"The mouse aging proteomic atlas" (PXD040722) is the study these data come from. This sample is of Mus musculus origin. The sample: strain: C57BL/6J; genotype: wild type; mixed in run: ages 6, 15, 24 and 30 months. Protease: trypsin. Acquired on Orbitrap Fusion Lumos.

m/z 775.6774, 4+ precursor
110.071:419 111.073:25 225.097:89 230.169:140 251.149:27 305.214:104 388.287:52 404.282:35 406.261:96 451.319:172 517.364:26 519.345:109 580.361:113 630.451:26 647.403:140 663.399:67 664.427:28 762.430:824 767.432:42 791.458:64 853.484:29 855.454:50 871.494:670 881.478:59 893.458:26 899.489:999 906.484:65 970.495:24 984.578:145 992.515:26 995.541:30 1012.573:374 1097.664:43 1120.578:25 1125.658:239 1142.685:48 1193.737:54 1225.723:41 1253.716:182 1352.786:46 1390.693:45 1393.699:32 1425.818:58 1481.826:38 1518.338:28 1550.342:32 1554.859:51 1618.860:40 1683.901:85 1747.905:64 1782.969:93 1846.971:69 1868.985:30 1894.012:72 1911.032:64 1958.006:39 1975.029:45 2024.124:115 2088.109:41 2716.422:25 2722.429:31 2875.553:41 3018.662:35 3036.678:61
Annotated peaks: 451.32 y1 +K(+304.21), 580.36 y2 +E, 855.45 y4 +QM(+15.99), 1618.86 y8, 1747.91 y9 +E, 1846.97 y10 +V, 1975.03 y11 +Q, 2088.11 y12 +L, 406.26 b1 +(+304.21)-T, 519.35 b2 +I, 647.40 b3 +Q, 762.43 b4 +D, 899.49 b5 +H, 1012.57 b6 +L, 1125.66 b7 +L, 1253.72 b8 +Q, 1352.79 b9 +V, 1481.83 b10 +E, 663.40 y3-CH4SO, 791.46 y4-CH4SO, 906.48 y5-CH4SO, 1425.82 y7-CH4SO, 1554.86 y8-CH4SO, 1683.90 y9-CH4SO, 1782.97 y10-CH4SO, 1911.03 y11-CH4SO, 1958.01 y11-NH3, 2024.12 y12-CH4SO, 881.48 b5-H2O, 995.54 b6-NH3, 871.49 a5, 984.58 a6, 1097.66 a7, 1225.72 a8, 1550.34 precursor++, 251.15 internal HL, 110.07 H immonium, 305.21 tag ion, 111.07 H immonium isotope
Putative peptide: (+304.21)-TIQDHLLQVEESK(+304.21)DQM(+15.99)EK(+304.21) - 0.99
Elemental formula: C115[13C]21H226N28[15N]6O44S
Intensity explained: 85%
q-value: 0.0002
Protein match: Nucleoprotein TPR (Tpr, F6ZDS4)
Location: 397-414
Organism: Mus musculus